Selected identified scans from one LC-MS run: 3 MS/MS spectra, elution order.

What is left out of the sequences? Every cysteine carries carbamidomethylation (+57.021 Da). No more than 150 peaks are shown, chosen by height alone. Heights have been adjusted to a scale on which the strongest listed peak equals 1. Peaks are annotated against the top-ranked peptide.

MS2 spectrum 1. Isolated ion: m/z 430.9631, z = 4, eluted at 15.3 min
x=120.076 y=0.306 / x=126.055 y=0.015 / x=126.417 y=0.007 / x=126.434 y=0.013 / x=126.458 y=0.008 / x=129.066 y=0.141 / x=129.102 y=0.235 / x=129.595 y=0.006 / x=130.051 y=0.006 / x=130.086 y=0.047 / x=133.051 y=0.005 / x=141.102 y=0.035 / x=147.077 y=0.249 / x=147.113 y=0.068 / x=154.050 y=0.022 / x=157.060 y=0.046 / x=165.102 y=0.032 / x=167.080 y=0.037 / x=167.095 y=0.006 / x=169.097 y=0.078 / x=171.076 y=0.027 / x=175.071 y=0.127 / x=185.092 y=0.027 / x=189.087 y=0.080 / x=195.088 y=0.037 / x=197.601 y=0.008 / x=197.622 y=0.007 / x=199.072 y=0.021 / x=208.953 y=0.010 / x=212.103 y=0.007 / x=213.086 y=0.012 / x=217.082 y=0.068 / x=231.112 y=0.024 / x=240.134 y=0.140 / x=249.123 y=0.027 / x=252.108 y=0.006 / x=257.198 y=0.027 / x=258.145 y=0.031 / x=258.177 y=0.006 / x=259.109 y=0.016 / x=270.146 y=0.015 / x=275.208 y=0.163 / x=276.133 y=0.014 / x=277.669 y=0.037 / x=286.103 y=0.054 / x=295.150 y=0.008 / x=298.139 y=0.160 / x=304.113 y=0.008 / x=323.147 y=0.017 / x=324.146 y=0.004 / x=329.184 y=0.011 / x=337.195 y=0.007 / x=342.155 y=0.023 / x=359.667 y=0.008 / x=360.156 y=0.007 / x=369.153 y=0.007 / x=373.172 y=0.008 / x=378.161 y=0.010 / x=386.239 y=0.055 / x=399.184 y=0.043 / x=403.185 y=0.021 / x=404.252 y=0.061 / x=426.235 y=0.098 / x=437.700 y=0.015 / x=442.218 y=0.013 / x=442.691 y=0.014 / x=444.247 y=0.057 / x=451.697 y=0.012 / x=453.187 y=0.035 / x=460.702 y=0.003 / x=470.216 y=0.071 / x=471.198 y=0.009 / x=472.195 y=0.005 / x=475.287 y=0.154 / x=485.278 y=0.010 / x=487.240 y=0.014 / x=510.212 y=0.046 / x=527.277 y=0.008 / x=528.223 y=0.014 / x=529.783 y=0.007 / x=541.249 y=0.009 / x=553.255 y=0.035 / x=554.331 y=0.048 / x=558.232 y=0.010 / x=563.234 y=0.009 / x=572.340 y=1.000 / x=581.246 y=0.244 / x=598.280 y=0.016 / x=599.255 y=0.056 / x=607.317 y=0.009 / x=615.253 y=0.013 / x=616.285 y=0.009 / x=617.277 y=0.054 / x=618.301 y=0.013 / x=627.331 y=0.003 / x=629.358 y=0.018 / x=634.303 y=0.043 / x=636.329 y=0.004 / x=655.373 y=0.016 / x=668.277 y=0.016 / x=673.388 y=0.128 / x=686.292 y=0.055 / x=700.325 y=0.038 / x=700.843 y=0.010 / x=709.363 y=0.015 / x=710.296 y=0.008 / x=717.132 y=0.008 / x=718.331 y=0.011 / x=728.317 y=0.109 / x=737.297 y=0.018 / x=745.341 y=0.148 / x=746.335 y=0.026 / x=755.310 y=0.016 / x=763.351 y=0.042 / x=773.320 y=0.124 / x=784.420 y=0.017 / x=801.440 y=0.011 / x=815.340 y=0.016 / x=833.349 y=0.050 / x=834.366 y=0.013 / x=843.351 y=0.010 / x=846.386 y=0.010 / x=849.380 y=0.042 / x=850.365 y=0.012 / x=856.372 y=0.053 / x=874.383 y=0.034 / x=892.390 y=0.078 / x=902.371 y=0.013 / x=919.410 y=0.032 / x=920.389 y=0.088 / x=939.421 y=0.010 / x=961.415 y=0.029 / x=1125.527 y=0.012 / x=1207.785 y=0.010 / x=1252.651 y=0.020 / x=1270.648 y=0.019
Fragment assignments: y1 +K (147.113); y2 +K (275.208); y3 +E (404.252); y4 +A (475.287); y5 +P (572.340); y6 +T (673.388); y6++ (337.195); y7 +Q (801.440); y11++ (607.317); y12 +G (1270.648); y13++ +F (709.363); b2 +SS (175.071); b3 +E (304.113); b8 (773.320); b9 +F (920.389); b9++ (460.702); y1-H2O (129.102); y1-NH3 (130.086); y2-H2O (257.198); y2-NH3++ (129.595); y3-H2O (386.239); y5-H2O (554.331); y5-H2O++ (277.669); y6-H2O (655.373); y7-NH3 (784.420); y10-H2O++ (529.783); y12-H2O (1252.651); b2-H2O (157.060); b3-H2O (286.103); b8-H2O (755.310); b8-H2O++ (378.161); b9-H2O (902.371); b9-H2O++ (451.697); a2 (147.077); a9 (892.390); GA internal (129.066); PA-CO internal (141.102); PA internal (169.097); SE-CO internal (189.087); GH internal (195.088); SE-H2O internal (199.072); SE internal (217.082); EK-H2O internal (240.134); GHG internal (252.108); EK internal (258.145); TPA internal (270.146); FQ internal (276.133); PAE internal (298.139); GHGA internal (323.147); AEK internal (329.184); FGH internal (342.155); TPAE internal (399.184); PAEK internal (426.235); EFGH internal (471.198)
Hits: {"SSEFGHGAFQTPAEKK": 0.99}
Precursor mass error: +1.0 ppm
Intensity explained: 63%
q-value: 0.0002
Protein's organism: Sordaria macrospora

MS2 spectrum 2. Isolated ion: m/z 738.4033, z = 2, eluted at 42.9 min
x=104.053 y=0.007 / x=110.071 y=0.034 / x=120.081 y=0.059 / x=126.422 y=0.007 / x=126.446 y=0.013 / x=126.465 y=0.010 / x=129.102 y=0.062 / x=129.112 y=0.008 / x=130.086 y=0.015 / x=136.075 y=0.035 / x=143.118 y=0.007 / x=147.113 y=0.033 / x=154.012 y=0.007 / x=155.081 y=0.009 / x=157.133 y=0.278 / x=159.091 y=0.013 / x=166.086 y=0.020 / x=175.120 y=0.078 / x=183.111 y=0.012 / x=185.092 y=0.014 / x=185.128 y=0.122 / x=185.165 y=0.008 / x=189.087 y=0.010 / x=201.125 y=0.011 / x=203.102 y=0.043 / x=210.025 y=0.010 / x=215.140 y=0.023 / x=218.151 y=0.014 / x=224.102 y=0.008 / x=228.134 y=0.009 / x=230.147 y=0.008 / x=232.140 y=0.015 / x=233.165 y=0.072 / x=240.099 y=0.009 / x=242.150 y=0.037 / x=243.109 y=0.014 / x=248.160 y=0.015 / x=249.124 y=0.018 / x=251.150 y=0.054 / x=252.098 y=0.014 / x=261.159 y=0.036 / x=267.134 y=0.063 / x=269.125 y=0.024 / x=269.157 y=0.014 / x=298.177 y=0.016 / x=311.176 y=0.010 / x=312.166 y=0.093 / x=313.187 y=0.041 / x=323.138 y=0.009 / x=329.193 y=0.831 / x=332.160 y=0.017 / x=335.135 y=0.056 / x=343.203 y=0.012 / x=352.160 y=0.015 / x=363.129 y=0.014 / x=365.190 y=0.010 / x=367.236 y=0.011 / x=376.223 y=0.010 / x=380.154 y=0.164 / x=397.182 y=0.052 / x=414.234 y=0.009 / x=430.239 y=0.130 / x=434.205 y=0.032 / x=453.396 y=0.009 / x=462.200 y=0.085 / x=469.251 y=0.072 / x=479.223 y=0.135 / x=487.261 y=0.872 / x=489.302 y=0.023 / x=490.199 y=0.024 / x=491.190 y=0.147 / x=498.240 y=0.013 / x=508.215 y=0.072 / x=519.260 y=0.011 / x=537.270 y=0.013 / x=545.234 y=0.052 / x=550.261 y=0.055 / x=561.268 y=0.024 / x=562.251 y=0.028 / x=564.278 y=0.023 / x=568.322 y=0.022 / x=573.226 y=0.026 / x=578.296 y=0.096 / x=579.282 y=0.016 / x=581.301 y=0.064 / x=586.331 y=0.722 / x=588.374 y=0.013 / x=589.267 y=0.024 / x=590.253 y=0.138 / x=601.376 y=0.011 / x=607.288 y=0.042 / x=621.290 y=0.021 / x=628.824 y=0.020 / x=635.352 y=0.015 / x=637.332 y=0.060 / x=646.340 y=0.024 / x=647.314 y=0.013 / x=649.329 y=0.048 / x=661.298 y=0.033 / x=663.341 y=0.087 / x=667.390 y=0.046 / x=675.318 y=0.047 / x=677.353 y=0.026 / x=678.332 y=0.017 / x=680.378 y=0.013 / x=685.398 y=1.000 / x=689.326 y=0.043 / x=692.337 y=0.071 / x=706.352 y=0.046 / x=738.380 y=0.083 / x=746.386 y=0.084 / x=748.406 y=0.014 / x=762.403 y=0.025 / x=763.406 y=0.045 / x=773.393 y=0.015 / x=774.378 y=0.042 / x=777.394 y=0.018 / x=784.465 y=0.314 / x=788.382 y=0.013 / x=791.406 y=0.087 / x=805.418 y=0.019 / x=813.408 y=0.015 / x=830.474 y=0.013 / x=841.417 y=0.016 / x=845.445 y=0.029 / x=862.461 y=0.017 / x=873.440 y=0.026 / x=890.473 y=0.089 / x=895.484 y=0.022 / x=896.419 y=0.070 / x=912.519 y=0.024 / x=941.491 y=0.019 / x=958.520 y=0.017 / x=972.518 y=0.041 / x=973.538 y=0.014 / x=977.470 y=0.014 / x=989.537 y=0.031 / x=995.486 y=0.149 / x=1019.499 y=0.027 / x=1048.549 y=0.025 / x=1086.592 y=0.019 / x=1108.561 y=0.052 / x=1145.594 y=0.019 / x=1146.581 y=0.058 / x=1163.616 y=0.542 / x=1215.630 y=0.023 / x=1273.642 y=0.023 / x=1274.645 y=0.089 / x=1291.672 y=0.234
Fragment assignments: y1 +R (175.120); y2 +G (232.140); y3 +P (329.193); y4 +T (430.239); y5 +G (487.261); y6 +V (586.331); y7 +V (685.398); y7++ (343.203); y8 +V (784.465); y9 +Q (912.519); y12 +D[Dehydrated]GP (1163.616); y13 +Q (1291.672); y13++ (646.340); b2 +AL (185.128); b3 +Q (313.187); b6 +D[Dehydrated]GP (564.278); b7 +Q (692.337); b8 +V (791.406); b9 +V (890.473); b10 +V (989.537); y3-NH3 (312.166); y5-H2O (469.251); y6-H2O (568.322); y7-H2O (667.390); y12-NH3 (1146.581); y13-NH3 (1274.645); y13-H2O++ (637.332); b8-H2O (773.393); b8-NH3 (774.378); b9-NH3 (873.440); b10-NH3 (972.518); a2 (157.133); a8 (763.406); GP internal (155.081); QV internal (228.134); LQ internal (242.150); D[Dehydrated]GP internal (252.098); QD[Dehydrated]GP internal (380.154); immonium R (129.112)
Hits: {"ALQD[Dehydrated]GPQVVVGTPGR": 0.85}
Precursor mass error: +1.9 ppm
Intensity explained: 65%
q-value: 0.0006
Protein's organism: Sordaria macrospora

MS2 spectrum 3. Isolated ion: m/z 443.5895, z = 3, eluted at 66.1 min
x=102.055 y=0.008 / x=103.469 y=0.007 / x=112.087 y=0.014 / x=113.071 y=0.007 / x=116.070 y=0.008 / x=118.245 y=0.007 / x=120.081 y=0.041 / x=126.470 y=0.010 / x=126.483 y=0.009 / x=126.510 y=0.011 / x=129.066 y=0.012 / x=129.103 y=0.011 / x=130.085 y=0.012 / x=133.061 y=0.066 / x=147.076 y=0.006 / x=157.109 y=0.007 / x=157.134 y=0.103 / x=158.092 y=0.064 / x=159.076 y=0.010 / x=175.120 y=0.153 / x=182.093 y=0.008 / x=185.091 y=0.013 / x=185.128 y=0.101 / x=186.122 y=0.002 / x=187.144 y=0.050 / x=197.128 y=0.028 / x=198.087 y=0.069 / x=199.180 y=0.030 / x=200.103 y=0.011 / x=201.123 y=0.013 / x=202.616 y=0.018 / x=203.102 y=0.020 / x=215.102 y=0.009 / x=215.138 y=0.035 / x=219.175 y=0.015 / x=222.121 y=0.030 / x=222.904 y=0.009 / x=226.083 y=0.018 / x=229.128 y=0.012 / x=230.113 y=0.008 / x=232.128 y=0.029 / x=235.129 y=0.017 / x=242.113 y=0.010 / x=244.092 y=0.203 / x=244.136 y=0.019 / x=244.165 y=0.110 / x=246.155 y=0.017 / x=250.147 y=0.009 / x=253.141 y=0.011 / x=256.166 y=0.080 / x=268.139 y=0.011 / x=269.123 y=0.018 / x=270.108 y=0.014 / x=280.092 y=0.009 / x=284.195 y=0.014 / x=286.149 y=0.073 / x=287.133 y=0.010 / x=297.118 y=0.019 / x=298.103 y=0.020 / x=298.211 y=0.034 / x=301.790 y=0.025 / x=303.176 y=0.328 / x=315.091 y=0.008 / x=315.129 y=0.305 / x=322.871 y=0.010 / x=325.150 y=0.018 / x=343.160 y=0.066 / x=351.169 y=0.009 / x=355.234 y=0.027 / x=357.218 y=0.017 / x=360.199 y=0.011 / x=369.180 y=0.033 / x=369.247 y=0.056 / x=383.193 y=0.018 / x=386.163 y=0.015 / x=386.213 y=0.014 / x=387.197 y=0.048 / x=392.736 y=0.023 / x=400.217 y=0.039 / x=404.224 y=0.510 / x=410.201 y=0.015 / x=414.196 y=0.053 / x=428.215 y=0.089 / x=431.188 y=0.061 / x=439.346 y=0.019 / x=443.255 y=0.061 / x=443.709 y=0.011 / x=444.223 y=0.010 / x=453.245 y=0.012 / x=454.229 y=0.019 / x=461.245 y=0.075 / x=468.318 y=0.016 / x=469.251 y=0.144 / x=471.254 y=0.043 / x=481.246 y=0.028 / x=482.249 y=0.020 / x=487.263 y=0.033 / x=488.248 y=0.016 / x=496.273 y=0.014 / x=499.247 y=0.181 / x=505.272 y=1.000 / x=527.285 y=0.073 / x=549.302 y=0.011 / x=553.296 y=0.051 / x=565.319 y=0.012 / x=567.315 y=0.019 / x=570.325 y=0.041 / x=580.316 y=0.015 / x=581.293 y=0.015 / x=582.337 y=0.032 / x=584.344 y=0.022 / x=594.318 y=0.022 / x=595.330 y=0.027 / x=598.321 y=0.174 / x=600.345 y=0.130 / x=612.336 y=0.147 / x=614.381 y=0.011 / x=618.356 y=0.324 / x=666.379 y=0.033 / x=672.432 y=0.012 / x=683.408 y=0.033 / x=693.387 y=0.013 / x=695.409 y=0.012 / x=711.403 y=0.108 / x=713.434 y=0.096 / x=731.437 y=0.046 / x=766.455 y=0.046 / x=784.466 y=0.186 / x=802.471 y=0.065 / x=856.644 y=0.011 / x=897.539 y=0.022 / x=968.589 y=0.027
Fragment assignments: y1 +R (175.120); y2 +A (246.155); y3 +G (303.176); y4 +T (404.224); y4++ (202.616); y5 +T (505.272); y5++ (253.141); y6 +L (618.356); y7 +L (731.437); y8 +A (802.471); b2 +VN[Deamidated] (215.102); b3 +Q (343.160); b4 +A (414.196); b5 +I (527.285); b6 +A (598.321); b7 +L (711.403); y1-H2O (157.109); y1-NH3 (158.092); y2-NH3 (229.128); y3-NH3 (286.149); y4-H2O (386.213); y4-NH3 (387.197); y5-H2O (487.263); y5-NH3 (488.248); y5-H2O++ (244.136); y6-H2O (600.345); y7-H2O (713.434); y7-H2O++ (357.218); y8-H2O (784.466); y8-H2O++ (392.736); y9-H2O (897.539); y10-H2O (968.589); b3-H2O (325.150); b6-H2O (580.316); b6-NH3 (581.293); b7-H2O (693.387); a6 (570.325); a7 (683.408); GA internal (129.066); AI-CO internal (157.134); TG internal (159.076); TT-H2O internal (185.091); AI internal (185.128); LT-CO internal (187.144); LT-H2O internal (197.128); QA internal (200.103); TT internal (203.102); LT internal (215.138); TGA internal (230.113); N[Deamidated]Q internal (244.092); AIA internal (256.166); IAL internal (298.211); N[Deamidated]QA internal (315.129); AIAL internal (369.247); N[Deamidated]QAI internal (428.215); immonium R-NH3 (112.087)
Hits: {"VN[Deamidated]QAIALLTTGAR": 0.90, "VNQ[Deamidated]AIALLTTGAR": 0.10}
Localization is not certain.
Precursor mass error: +0.5 ppm
Intensity explained: 71%
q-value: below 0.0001
Protein's organism: Sordaria macrospora

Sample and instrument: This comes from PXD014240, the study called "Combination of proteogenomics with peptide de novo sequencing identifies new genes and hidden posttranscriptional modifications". The sample was prepared from Sordaria macrospora. The sample: strain: R19027 (wild type); genotype: wild type; genome: PRJNA391581; material: mycelium; time: 7 days; medium: BMM liquid medium; method: trypsin digestion, pH 8. Proteins were proteolysed with trypsin.